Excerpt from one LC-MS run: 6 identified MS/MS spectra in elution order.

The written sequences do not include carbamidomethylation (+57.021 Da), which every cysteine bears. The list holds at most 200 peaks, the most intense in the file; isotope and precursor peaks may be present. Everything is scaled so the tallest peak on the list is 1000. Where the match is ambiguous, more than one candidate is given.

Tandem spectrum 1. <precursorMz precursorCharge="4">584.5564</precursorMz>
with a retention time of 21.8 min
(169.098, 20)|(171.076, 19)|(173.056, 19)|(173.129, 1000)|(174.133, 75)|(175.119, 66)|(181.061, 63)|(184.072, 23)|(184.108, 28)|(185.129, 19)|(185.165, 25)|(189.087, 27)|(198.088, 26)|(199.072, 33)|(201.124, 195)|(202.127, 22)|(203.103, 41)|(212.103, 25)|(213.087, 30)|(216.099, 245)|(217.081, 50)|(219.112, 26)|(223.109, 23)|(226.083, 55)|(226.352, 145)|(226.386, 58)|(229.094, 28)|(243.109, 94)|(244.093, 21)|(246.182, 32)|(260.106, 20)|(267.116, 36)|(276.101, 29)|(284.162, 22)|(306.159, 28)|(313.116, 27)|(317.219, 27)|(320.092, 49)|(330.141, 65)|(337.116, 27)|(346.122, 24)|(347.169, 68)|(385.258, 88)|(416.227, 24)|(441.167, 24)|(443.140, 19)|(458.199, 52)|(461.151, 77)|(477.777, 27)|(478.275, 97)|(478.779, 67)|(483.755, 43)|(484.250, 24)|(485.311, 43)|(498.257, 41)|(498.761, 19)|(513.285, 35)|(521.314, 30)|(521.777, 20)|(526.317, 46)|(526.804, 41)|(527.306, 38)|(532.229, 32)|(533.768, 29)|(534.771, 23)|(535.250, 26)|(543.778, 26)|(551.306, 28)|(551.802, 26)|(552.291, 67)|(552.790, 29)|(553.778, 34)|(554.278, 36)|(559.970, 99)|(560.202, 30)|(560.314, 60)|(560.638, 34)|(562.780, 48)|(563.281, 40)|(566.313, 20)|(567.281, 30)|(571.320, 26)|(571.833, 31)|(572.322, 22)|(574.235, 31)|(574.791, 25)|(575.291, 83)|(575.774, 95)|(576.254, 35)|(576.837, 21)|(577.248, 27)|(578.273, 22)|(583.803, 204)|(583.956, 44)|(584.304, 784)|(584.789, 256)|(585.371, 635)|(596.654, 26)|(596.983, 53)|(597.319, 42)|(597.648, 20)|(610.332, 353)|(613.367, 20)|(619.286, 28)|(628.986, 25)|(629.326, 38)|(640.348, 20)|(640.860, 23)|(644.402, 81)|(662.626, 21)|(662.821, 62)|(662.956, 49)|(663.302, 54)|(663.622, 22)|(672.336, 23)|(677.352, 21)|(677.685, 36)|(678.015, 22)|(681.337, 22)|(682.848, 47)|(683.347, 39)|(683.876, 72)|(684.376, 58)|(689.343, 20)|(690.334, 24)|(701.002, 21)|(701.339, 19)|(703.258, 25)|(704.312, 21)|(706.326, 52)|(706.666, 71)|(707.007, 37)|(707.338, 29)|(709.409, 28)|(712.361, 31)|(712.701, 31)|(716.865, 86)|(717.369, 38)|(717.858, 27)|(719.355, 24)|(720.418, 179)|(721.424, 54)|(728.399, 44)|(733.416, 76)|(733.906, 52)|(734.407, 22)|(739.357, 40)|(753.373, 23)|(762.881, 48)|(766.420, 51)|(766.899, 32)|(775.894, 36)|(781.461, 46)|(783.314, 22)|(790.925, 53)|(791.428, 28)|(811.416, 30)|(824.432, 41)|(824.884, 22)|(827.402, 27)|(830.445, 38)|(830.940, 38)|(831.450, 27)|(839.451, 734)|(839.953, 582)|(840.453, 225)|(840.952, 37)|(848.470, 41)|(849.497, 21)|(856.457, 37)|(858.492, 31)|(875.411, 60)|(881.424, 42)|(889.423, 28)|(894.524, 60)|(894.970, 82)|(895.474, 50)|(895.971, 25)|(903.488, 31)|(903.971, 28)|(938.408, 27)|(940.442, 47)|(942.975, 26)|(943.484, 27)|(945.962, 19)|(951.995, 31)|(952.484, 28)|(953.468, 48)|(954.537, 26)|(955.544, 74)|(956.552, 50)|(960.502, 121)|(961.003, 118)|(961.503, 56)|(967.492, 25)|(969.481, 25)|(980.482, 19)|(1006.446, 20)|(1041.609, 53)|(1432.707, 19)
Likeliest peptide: TVSQNQPDVSHTSRPSPSIAVK (99%)
Bond coverage: 12 of 21
Taxon: Homo sapiens
Peak annotations: 173.13 [a2], 174.13 [a2 iso1], 201.12 [b2], 202.13 [b2 iso1], 246.18 [y2], 317.22 [y3], 330.14 [internal-SQN], 458.20 [internal-SQNQ], 521.31 [y10^2], 559.97 [y16^3], 571.83 [y11^2], 683.88 [y13^2], 684.38 [y13^2 iso1], 712.36 [y20^3], 712.70 [y20^3 iso1], 733.42 [y14^2], 790.93 [y15^2], 791.43 [y15^2 iso1], 830.45 [y16-18^2], 830.94 [y16-18^2 iso1], 839.45 [y16^2], 839.95 [y16^2 iso1], 840.45 [y16^2 iso2], 840.95 [y16^2 iso3], 894.97 [y17-17^2], 895.47 [y17-17^2 iso1], 895.97 [y17-17^2 iso2], 903.49 [y17^2], 952.00 [y18-17^2], 953.47 [b18^2], 960.50 [y18^2], 961.00 [y18^2 iso1], 961.50 [y18^2 iso2], 1041.61 [y10]

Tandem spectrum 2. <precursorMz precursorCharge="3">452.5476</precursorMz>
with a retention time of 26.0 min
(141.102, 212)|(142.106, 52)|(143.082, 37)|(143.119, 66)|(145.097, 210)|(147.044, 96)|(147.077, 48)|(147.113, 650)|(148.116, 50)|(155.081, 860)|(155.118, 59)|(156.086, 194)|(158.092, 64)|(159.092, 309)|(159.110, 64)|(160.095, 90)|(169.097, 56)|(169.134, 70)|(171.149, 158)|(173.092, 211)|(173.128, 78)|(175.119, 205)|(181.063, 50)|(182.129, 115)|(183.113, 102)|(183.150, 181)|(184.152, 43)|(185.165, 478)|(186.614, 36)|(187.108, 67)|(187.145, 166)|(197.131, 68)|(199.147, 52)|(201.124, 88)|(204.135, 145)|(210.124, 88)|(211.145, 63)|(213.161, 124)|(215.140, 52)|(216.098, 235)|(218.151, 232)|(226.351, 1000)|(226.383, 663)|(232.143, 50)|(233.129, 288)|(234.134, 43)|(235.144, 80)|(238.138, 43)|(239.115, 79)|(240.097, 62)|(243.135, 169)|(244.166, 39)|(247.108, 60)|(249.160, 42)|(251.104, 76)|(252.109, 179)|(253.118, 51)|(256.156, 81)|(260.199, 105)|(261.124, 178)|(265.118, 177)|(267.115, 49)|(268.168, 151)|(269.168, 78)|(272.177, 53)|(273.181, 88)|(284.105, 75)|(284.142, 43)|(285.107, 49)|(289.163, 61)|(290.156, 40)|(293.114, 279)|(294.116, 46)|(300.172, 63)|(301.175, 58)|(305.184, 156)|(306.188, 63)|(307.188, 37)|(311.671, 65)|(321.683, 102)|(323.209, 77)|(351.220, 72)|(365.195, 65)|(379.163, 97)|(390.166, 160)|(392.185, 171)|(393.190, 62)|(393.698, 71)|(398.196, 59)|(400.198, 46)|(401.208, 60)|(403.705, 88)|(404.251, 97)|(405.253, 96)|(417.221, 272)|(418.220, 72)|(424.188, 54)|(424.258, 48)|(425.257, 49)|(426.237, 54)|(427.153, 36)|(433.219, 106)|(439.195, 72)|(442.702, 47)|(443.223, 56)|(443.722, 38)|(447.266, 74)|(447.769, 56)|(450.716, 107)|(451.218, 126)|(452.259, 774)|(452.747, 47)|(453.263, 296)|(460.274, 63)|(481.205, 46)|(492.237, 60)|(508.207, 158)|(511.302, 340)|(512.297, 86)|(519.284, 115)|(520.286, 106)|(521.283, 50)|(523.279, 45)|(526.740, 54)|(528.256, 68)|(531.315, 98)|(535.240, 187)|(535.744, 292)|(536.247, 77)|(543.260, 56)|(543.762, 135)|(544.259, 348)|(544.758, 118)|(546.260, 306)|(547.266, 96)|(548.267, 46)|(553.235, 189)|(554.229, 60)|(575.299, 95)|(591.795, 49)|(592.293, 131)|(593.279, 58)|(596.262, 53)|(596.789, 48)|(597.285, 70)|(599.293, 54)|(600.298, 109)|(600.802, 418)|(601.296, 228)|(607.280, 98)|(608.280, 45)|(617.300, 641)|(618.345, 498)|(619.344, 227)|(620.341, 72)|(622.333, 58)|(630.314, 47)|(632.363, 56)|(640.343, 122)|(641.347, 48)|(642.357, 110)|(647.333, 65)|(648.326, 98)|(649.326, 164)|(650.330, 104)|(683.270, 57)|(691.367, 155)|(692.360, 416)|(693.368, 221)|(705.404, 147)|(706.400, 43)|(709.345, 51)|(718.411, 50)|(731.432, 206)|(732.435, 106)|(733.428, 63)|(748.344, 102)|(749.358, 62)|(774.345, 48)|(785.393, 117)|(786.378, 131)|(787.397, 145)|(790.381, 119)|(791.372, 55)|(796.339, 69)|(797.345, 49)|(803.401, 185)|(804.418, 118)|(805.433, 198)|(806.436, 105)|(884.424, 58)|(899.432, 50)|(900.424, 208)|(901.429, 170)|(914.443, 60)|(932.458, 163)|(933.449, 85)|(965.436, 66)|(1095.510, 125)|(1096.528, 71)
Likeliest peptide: YPYEYEGGHIK (90%)
Bond coverage: 8 of 10
Peak annotations: 147.11 [y1], 148.12 [y1 iso1], 233.13 [a2], 234.13 [a2 iso1], 256.16 [y5^2], 260.20 [y2], 261.12 [b2], 311.67 [y6-18^2], 393.70 [y7-17^2], 398.20 [y10^3], 424.19 [b3], 511.30 [y5], 553.24 [b4], 596.26 [b10-18^2], 596.79 [y10^2], 597.29 [y10^2 iso1], 622.33 [y6-18], 640.34 [y6], 641.35 [y6 iso1], 785.39 [y7-18], 786.38 [y7-17], 803.40 [y7], 914.44 [y8-18], 932.46 [y8], 1095.51 [y9]
Probable second peptide in the scan: SQYEVMAEQNR, 3+, precursor 452.21. Ions: 175.12 [y1], 216.10 [b2], 289.16 [y2], 379.16 [b3], 417.22 [y3], 508.21 [b4], 617.30 [y5], 748.34 [y6]

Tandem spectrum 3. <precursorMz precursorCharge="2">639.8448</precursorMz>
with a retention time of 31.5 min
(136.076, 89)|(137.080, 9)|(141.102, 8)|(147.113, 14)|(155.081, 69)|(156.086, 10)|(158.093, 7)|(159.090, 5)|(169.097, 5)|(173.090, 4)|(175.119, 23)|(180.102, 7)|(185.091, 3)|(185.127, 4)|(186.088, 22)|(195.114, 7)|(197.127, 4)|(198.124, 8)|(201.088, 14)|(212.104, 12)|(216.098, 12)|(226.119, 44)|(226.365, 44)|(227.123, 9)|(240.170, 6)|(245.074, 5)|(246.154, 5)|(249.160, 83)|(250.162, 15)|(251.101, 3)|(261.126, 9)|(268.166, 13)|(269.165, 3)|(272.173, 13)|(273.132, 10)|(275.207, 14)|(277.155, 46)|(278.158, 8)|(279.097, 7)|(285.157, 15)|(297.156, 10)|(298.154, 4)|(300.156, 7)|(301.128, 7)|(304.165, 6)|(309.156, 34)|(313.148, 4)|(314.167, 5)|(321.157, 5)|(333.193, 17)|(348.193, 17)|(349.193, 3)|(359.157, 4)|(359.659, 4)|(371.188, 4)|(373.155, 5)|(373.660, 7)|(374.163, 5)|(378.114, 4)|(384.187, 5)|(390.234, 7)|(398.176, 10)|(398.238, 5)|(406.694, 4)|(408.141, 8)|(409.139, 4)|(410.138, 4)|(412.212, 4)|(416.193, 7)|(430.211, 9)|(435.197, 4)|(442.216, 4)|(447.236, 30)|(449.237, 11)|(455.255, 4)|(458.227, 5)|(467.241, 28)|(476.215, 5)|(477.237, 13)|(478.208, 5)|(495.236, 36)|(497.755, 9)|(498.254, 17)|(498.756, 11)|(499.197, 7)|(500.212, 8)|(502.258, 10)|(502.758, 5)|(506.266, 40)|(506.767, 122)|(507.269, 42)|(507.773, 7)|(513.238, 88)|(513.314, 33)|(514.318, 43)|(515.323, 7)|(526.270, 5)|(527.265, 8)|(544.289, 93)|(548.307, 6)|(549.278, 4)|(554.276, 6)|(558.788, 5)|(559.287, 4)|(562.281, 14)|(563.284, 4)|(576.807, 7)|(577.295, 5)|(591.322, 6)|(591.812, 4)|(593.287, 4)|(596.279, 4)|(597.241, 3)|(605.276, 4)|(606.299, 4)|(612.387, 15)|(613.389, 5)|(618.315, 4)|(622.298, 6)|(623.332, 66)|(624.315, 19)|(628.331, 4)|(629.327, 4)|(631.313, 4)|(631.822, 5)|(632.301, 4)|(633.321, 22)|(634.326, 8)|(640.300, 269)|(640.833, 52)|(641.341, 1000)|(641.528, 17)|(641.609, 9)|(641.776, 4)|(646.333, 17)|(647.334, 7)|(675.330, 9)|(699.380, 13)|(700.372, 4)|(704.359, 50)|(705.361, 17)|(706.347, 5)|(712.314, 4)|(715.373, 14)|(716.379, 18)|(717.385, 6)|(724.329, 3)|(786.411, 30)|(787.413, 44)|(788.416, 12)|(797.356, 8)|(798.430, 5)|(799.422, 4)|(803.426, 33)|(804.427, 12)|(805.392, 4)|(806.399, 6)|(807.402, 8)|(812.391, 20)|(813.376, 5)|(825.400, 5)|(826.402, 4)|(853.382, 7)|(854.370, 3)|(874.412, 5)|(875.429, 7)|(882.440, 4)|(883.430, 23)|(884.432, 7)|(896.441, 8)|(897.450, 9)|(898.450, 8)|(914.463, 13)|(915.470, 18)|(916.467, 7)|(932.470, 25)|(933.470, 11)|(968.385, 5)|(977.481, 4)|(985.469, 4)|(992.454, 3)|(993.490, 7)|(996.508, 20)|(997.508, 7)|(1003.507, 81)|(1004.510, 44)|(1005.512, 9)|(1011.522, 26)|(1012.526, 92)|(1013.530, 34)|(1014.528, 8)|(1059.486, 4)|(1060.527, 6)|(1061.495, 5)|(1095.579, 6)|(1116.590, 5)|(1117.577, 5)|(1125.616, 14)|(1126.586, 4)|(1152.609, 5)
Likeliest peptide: GPLPQASDPAVAR (90%)
Bond coverage: 8 of 12
Taxon: Homo sapiens
Peak annotations: 155.08 [b2], 156.09 [b2 iso1], 158.09 [y1-17], 175.12 [y1], 240.17 [a3], 246.15 [y2], 268.17 [b3], 497.76 [y10-17^2], 506.27 [y10^2], 513.31 [y5], 715.37 [y7], 786.41 [y8], 897.45 [y9-17], 898.45 [y9-17 iso1], 914.46 [y9], 1011.52 [y10]

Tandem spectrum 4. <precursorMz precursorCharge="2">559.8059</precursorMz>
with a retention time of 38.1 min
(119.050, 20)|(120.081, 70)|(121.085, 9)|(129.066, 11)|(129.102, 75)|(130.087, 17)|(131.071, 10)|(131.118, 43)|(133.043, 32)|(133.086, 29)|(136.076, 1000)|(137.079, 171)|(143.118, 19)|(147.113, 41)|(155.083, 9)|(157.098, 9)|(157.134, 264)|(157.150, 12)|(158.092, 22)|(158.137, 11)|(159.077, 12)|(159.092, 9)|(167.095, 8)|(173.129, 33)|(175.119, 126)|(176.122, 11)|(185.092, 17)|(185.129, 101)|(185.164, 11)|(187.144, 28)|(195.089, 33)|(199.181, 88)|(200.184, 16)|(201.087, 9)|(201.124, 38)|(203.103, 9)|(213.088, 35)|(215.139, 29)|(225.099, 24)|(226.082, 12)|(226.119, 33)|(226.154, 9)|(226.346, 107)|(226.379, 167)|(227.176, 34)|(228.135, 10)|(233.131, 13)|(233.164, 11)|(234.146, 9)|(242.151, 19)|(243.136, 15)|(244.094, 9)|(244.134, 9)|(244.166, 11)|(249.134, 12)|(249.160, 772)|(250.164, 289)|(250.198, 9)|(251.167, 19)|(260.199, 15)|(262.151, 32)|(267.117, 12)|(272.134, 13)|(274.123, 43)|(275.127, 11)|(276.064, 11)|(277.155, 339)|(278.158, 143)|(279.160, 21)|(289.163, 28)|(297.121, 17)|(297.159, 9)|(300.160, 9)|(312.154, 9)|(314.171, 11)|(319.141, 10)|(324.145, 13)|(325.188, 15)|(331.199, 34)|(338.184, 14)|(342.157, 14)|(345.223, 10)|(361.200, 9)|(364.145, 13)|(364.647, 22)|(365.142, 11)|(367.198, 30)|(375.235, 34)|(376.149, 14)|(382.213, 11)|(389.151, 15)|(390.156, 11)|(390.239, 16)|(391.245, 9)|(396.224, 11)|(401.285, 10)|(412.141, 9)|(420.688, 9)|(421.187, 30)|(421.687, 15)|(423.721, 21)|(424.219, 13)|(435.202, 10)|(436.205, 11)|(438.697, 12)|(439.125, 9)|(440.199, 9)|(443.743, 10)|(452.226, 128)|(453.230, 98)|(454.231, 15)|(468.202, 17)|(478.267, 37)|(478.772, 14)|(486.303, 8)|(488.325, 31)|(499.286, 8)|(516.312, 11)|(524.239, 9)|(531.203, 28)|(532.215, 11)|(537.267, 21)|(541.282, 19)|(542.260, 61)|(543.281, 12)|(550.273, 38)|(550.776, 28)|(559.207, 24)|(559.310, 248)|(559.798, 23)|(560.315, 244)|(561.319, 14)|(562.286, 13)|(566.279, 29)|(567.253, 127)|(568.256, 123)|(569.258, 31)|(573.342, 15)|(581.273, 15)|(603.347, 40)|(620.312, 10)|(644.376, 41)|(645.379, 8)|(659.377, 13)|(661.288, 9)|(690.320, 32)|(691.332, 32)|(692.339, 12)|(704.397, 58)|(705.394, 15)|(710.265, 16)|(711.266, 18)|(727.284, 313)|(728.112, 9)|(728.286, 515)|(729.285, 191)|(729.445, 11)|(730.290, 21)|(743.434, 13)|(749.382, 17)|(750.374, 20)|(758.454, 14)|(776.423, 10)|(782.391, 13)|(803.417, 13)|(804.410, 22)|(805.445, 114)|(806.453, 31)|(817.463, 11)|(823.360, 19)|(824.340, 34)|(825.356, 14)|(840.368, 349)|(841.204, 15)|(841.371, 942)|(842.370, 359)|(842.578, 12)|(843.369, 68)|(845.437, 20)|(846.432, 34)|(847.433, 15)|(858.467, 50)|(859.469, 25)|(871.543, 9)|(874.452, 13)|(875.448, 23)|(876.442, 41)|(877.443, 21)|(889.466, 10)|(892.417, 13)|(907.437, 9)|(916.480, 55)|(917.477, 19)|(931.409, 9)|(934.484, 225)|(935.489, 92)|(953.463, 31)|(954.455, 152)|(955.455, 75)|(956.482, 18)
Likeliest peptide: AIETTDIISR (90%)
Bond coverage: 8 of 9
Taxon: Homo sapiens
Peak annotations: 157.13 [a2], 158.09 [y1-17], 158.14 [a2 iso1], 175.12 [y1], 176.12 [y1 iso1], 185.13 [b2], 262.15 [y2], 314.17 [b3], 375.24 [y3], 488.33 [y4], 603.35 [y5], 704.40 [y6], 705.39 [y6 iso1], 805.45 [y7], 806.45 [y7 iso1], 916.48 [y8-18], 917.48 [y8-18 iso1], 934.48 [y8], 935.49 [y8 iso1]

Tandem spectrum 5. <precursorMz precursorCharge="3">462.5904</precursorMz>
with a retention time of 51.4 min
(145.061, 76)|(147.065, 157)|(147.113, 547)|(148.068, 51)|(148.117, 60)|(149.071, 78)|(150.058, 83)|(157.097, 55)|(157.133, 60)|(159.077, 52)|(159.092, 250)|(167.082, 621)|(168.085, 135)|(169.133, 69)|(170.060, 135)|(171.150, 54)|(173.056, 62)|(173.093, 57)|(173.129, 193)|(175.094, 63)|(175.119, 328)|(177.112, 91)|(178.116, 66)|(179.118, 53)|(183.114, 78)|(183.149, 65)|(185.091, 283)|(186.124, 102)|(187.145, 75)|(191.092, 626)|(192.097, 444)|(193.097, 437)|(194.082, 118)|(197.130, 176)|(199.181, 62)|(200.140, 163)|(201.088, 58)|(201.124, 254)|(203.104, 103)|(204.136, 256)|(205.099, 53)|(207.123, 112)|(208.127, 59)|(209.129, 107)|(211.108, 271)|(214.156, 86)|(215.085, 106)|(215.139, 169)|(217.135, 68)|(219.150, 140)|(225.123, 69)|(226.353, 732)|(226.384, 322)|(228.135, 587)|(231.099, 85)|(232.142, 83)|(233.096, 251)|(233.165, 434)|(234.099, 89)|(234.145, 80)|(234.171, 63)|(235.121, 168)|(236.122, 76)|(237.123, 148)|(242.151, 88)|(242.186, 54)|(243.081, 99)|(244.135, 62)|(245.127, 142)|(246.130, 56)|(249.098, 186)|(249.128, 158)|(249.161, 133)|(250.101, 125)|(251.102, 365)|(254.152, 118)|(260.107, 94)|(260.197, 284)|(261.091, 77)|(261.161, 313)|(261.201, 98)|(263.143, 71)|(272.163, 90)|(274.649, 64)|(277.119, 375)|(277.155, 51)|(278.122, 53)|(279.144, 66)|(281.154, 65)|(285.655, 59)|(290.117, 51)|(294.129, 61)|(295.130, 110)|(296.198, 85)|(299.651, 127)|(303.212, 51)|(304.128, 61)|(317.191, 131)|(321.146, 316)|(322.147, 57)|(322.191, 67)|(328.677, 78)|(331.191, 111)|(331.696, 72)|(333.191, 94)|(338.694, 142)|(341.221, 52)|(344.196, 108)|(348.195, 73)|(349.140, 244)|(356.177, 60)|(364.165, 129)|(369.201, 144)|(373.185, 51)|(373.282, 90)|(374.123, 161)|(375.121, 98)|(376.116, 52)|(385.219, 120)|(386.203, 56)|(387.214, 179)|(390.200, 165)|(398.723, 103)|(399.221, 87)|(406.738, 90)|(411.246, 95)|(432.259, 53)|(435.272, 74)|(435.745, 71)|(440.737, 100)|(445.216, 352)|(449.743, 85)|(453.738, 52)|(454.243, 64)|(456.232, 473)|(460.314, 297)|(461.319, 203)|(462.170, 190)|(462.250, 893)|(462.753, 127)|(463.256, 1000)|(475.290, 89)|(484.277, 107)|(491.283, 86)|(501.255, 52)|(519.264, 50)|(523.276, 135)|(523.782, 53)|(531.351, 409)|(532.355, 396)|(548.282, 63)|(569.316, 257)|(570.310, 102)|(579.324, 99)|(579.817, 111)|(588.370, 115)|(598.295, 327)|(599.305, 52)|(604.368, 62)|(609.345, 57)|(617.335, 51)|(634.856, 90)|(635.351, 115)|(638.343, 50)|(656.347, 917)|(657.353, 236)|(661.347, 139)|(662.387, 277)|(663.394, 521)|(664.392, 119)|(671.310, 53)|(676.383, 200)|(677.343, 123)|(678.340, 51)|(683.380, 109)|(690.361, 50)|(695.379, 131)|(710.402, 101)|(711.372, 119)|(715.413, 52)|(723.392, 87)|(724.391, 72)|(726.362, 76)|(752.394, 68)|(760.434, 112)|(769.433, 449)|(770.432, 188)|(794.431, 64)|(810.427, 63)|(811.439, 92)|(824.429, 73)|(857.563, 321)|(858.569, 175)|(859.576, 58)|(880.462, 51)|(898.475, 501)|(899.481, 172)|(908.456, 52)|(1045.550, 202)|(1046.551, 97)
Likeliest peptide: VQLFEISLSHGR (99%)
Bond coverage: 10 of 11
Taxon: Homo sapiens
Peak annotations: 175.12 [y1], 200.14 [a2], 211.11 [b2-17], 228.14 [b2], 232.14 [y2], 328.68 [y6^2], 341.22 [b3], 369.20 [y3], 385.22 [y7^2], 390.20 [internal-LFE], 440.74 [y8-18^2], 449.74 [y8^2], 456.23 [y4], 523.28 [y9^2], 523.78 [y9^2 iso1], 569.32 [y5], 579.82 [y10^2], 617.34 [b5], 638.34 [y6-18], 656.35 [y6], 657.35 [y6 iso1], 769.43 [y7], 770.43 [y7 iso1], 880.46 [y8-18], 898.48 [y8], 899.48 [y8 iso1], 1045.55 [y9], 1046.55 [y9 iso1]

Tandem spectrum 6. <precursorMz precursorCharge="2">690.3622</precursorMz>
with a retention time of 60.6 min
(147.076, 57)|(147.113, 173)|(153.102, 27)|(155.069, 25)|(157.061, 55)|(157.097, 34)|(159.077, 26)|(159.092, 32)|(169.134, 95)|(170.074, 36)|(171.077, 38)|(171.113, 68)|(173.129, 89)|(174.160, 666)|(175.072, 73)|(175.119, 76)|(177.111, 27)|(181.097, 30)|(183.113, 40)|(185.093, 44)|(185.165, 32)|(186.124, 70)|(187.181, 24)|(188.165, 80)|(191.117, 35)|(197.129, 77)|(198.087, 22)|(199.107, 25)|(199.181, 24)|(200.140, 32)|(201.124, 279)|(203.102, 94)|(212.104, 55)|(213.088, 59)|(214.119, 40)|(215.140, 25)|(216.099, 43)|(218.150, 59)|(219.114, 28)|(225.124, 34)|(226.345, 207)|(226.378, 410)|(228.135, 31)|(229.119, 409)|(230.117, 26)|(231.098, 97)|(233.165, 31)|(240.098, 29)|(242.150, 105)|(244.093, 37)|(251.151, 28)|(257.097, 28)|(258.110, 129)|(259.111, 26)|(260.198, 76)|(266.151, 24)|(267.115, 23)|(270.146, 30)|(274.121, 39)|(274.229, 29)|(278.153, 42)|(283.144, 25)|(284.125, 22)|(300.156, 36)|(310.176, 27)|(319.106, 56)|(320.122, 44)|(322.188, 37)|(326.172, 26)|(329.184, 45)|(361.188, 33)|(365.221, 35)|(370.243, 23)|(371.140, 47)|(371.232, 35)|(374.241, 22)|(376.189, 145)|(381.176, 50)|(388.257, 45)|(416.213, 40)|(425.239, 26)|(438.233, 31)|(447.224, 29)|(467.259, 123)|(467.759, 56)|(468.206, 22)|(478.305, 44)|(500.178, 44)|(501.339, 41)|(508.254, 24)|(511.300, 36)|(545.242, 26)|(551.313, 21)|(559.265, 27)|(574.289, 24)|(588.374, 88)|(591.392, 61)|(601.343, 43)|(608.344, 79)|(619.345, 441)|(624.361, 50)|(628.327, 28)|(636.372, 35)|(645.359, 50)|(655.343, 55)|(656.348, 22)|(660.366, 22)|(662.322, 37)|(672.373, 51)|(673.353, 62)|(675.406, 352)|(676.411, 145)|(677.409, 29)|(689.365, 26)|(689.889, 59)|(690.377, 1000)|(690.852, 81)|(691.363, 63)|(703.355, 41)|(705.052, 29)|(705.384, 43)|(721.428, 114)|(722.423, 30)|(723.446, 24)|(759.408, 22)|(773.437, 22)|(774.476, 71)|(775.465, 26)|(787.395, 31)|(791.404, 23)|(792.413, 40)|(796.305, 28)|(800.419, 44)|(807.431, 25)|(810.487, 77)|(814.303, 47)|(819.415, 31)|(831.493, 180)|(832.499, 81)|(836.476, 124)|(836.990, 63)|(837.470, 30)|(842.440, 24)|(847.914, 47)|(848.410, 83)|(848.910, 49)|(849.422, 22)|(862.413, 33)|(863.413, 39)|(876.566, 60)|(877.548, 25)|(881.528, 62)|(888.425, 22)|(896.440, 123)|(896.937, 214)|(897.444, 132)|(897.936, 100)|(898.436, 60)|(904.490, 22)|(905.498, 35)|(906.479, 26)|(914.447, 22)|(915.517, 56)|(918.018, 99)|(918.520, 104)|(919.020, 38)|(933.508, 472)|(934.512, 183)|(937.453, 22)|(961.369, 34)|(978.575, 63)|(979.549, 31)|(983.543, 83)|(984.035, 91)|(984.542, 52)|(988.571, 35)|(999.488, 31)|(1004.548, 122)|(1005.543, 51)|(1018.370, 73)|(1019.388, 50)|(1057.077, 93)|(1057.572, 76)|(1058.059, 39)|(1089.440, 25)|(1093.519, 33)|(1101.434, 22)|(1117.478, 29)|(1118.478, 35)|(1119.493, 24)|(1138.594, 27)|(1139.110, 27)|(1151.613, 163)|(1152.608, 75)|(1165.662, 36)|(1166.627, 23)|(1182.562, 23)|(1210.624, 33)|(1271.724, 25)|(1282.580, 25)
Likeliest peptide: VEFAPDIGLQYK (99%)
Bond coverage: 8 of 11
Taxon: Homo sapiens
Peak annotations: 147.11 [y1], 201.12 [a2], 229.12 [b2], 284.13 [internal-APD], 310.18 [y2], 326.17 [internal-PDI], 376.19 [b3], 438.23 [y3], 447.22 [b4], 467.26 [y8^2], 467.76 [y8^2 iso1], 608.34 [y5], 721.43 [y6], 933.51 [y8], 934.51 [y8 iso1], 1004.55 [y9], 1005.54 [y9 iso1], 1151.61 [y10], 1152.61 [y10 iso1]

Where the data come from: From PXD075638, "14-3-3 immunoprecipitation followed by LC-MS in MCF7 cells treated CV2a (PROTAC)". The sample is from Homo sapiens. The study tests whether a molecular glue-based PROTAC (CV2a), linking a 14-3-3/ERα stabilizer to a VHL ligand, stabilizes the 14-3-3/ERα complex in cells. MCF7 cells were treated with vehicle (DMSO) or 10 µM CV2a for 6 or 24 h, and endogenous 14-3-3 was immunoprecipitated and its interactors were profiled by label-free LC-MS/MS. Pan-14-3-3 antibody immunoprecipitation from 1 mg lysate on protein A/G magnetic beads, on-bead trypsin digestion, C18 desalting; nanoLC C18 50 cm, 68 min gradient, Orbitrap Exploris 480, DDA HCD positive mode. Conditions of this sample: strain: MCF7; material: cells; extract: pan-14-3-3 immunoprecipitation. Digested with trypsin. These are HCD spectra acquired on Orbitrap Exploris 480.